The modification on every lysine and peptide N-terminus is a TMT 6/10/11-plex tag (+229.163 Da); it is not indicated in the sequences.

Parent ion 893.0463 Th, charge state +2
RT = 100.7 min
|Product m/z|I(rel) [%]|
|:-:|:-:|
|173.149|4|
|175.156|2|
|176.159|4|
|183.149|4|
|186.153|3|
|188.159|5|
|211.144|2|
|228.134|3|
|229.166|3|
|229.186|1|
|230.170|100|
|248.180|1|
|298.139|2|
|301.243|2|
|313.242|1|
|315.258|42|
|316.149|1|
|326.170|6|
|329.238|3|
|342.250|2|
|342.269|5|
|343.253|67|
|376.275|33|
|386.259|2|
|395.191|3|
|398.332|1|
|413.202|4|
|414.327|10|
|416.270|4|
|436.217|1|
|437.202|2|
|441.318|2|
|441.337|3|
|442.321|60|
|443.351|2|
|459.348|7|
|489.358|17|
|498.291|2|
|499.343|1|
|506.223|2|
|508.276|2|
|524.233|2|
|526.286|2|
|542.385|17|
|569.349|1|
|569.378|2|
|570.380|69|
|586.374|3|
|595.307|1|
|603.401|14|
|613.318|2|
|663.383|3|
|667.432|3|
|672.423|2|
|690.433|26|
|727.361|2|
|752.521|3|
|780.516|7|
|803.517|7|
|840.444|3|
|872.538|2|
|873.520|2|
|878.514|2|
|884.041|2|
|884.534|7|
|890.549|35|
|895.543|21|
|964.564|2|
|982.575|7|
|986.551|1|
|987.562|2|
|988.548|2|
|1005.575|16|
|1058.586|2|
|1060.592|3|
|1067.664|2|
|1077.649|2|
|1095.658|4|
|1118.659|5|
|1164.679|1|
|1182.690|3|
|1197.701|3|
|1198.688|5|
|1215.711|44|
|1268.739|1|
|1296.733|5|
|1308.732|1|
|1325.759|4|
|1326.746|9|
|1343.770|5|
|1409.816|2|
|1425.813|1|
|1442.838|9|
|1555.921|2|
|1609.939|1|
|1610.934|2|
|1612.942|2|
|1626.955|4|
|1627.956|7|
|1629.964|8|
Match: IVQPIDSLSNLK
Confidence: high
Chemical formula: C75[13C]8H143N17[15N]2O23
Calculated monoisotopic mass: 1784.0813 Da
Mass error: -1.8 ppm
Backbone bonds with an ion: 11 of 11
From protein: Ankyrin 2, isoform U (Ank2, M9MRX4)
Residues whose order the peaks leave open: none
Ion assignments: 230.170 = tag ion, 570.380 = b3, 343.253 = b1, 442.321 = b2, 1215.711 = y9, 315.258 = a1, 890.549 = y6, 376.275 = y1, 690.433 = y4, 895.543 = b6, 542.385 = a3, 489.358 = y2, 1005.575 = y7, 603.401 = y3, 414.327 = a2, 1442.838 = y11, 1326.746 = y10-NH3, 803.517 = y5, 982.575 = b7, 780.516 = b5, 884.534 = p-NH3 2+, 326.170 = internal PID, 1343.770 = y10, 1118.659 = y8, 1296.733 = b10, 1198.688 = y9-NH3, 413.202 = internal PIDS, 1325.759 = y10-H2O, 1095.658 = b8, 183.149 = internal PI-CO, 752.521 = a5, 1197.701 = y9-H2O, 667.432 = b4, 663.383 = y10-H2O 2+, 586.374 = y3-NH3, 1182.690 = b9, 228.134 = internal VQ, 1409.816 = b11, 873.520 = y6-NH3, 884.041 = p-H2O 2+, 1067.664 = a8, 1077.649 = b8-H2O, 526.286 = internal PIDSL, 672.423 = y4-H2O, 964.564 = b7-H2O, 613.318 = internal PIDSLS, 987.562 = y7-H2O, 298.139 = internal IDS-H2O, 988.548 = y7-NH3, 872.538 = y6-H2O, 878.514 = b6-NH3, 211.144 = internal PI, 1425.813 = y11-NH3, 1164.679 = b9-H2O, 1268.739 = a10, 316.149 = internal IDS

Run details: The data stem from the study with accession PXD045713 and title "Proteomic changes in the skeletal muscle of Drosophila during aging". Source organism: Drosophila melanogaster. Sample details: run type: fraction series; strain: w1118; material: thorax (skeletal muscle), male; mixed conditions: age 1 week and 8 weeks; fraction: 4. Proteins were cut into peptides with trypsin. Instrument and fragmentation method: Orbitrap Fusion, HCD.